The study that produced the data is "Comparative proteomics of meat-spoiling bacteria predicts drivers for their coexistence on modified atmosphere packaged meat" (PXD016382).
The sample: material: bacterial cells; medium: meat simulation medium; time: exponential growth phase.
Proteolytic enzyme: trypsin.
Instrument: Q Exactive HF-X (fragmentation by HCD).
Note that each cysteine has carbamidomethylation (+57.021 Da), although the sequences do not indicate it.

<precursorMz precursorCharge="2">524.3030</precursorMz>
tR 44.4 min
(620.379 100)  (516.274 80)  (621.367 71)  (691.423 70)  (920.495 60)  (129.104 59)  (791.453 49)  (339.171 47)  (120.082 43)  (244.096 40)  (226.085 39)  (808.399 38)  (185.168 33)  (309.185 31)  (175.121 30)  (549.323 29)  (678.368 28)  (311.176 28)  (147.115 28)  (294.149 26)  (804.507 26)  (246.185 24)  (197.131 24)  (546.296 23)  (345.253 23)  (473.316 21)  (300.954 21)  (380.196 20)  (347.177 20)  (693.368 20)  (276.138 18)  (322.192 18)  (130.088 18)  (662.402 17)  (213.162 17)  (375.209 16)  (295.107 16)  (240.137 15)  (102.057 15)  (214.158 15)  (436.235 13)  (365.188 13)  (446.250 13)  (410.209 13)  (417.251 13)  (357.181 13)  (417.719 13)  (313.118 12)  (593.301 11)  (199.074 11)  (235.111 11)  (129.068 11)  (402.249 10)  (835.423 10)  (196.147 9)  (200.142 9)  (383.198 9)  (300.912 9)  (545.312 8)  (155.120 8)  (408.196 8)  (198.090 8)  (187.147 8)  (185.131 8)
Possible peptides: {"ENLAFQVVK": "99%"}
Modified residues: none | Elemental formula: C48H78N12O14 | Calculated mass: 1046.5760 Da | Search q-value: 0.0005 | Neutral mass: 1046.591 Da | Order not fixed by the main ion series: E1-N2
Fragment ions:
a1	102.057
immonium F	120.082
y1-H2O	129.104
y1-NH3	130.088
y1	147.115
b2-H2O	226.085
b2	244.096
y2	246.185
b3-H2O	339.171
y3	345.253
int. AFQ	347.177
b3	357.181
int. FQV	375.209
b4-H2O	410.209
int. NLAF	446.250
y4	473.316
y5	620.379
y6	691.423
y7	804.507
Likely co-fragmented peptide: QIDFEIER, charge 2, m/z 525.27; its peaks: y1 175.121, y3 417.251, y4 546.296, y5 693.368, y6 808.399